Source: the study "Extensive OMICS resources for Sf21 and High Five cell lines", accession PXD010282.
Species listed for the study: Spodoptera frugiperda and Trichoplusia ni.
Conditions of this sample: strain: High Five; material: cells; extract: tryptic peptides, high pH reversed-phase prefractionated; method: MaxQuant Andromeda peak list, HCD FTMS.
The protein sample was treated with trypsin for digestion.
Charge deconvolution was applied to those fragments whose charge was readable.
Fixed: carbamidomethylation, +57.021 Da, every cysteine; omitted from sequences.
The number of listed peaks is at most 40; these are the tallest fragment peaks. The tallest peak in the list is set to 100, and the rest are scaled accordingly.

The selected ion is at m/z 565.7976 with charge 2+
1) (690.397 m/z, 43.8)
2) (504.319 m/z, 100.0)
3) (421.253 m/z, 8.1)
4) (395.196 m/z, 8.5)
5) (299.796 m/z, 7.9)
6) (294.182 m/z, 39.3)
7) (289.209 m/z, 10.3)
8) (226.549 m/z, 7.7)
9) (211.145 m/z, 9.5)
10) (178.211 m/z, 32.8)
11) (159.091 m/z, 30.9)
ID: (pyro)-QESLWPIFK
Est. probability: 0.90
Modifications: cyclisation to pyroglutamate on the N-terminus
Molecular formula: C56H79N11O14
Calculated monoisotopic mass: 1129.5808 Da
Share of listed intensity explained: 75%
Bond coverage: 3 of 8
Protein match: Protein BUD31 homolog (LOC118264115, A0A2H1VBF8)
Location: 43-51
Neutral mass: 1129.581 Da
Residues whose order the peaks leave open: Q1-L4, P6-I7, F8-K9
Annotated peaks:
159.091 imm(W)
211.145 internal-PI
294.182 y2
504.319 y4
690.397 y5